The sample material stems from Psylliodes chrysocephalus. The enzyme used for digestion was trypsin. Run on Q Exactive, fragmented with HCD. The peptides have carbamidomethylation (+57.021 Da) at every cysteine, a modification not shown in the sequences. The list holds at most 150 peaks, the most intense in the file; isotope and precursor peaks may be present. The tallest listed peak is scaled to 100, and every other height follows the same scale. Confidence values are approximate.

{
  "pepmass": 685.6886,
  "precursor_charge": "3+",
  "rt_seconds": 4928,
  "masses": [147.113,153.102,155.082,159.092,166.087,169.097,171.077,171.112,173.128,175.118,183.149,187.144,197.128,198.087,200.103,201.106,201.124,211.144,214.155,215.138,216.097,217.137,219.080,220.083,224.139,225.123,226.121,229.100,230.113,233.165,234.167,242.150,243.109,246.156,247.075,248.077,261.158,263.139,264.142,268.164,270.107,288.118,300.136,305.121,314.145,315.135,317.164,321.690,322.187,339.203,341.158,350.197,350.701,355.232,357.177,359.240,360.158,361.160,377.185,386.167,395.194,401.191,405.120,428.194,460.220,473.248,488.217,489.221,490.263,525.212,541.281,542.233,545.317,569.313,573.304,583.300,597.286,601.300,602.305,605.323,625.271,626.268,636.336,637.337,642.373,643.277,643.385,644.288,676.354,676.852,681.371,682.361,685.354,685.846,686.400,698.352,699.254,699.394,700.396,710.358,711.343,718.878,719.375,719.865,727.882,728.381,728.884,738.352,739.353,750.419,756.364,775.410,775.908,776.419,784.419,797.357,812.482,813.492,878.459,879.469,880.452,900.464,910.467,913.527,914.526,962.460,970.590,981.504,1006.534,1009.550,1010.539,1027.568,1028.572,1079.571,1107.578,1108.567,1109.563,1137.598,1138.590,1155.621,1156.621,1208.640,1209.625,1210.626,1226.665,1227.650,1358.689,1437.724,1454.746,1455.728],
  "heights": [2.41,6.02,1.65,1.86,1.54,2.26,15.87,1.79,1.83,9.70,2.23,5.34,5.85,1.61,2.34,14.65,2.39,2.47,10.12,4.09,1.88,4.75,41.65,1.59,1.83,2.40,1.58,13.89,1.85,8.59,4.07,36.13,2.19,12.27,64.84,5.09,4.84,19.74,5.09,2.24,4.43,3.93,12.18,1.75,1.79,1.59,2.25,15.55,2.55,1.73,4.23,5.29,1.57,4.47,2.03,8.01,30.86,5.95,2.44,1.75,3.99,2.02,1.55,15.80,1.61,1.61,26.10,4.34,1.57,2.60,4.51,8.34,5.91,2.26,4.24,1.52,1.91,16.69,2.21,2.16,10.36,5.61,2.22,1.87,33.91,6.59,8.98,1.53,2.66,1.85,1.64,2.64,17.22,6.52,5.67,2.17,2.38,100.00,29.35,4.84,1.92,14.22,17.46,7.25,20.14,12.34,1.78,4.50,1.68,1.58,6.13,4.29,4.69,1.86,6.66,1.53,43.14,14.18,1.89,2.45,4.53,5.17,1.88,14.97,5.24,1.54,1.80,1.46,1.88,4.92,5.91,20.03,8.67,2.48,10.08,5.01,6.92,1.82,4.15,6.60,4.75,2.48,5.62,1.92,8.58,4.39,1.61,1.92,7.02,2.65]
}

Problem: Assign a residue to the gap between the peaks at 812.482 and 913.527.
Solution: The gap amounts to 101.045; the matching residue is threonine (T) at residue mass 101.048.

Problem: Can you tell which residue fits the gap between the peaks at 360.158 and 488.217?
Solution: Difference 128.059, in line with glutamine (Q) (residue mass 128.059).

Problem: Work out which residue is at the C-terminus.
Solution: It is arginine (R).

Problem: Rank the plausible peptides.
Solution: DMIQLPMAQNTLGPWIAR
Match probability: 0.99
Not ruled out: nothing close

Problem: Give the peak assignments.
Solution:
  175.118 y1
  246.156 y2
  359.240 y3
  545.317 y4
  642.373 y5
  321.690 y5^2+
  699.394 y6
  350.197 y6^2+
  812.482 y7
  913.527 y8
  1027.568 y9
  1155.621 y10
  1226.665 y11
  1454.746 y13
  727.882 y13^2+
  784.419 y14^2+
  247.075 b2
  360.158 b3
  488.217 b4
  601.300 b5
  698.352 b6
  682.361 y6-NH3
  1009.550 y9-H2O
  1010.539 y9-NH3
  1138.590 y10-NH3
  569.313 y10-H2O^2+
  1208.640 y11-H2O
  1209.625 y11-NH3
  605.323 y11-NH3^2+
  1437.724 y13-NH3
  718.878 y13-H2O^2+
  719.375 y13-NH3^2+
  775.410 y14-H2O^2+
  775.908 y14-NH3^2+
  219.080 a2
  460.220 a4
  573.304 a5
  155.082 int GP
  171.112 int LG
  183.149 int LP-CO
  187.144 int TL-CO
  197.128 int TL-H2O
  198.087 int NT-H2O
  200.103 int AQ
  201.106 int PM-CO
  211.144 int LP
  214.155 int IQ-CO
  215.138 int TL
  216.097 int NT
  229.100 int PM
  242.150 int IQ
  243.109 int QN
  268.164 int LGP
  300.136 int PMA
  314.145 int AQN
  339.203 int QLP
  341.158 int GPW
  355.232 int IQL
  428.194 int PMAQ
  159.092 immonium W
  220.083 a2 13C
  248.077 b2 13C
  350.701 y6^2+ 13C
  361.160 b3 13C
  489.221 b4 13C
  602.305 b5 13C
  700.396 y6 13C
  728.381 y13^2+ 13C
  728.884 y13^2+ 13C2
  813.492 y7 13C
  914.526 y8 13C
  1028.572 y9 13C
  1156.621 y10 13C
  1210.626 y11-NH3 13C

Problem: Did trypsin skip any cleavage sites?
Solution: No, none.

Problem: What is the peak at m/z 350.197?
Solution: m/z 350.197, ion y6^2+, the last 6 residues (GPWIAR), charge 2+.

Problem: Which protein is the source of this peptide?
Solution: Ferrochelatase (PSYICH_LOCUS4228, A0A9P0G699), residues 67 to 84.